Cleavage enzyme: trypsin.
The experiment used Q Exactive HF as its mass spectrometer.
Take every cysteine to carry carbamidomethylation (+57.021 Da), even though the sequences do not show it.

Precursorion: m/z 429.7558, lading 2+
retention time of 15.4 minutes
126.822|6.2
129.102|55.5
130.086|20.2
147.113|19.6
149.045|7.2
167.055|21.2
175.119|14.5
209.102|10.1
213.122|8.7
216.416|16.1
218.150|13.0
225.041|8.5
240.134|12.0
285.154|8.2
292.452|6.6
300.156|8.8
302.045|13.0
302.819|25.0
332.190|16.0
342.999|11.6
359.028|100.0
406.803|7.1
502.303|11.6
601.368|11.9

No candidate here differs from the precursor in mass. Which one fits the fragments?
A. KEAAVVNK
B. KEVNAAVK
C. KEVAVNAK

The peptide is KEVAVNAK (C). Ion types: b and y; matched: 2 for A, 3 for B and 5 for C.

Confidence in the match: 99%
Assigned peaks:
147.113,y1
218.150,y2
332.190,y3
502.303,y5
601.368,y6
129.102,y1-H2O
130.086,y1-NH3
240.134,b2-H2O
285.154,internal AVN
300.156,internal EVA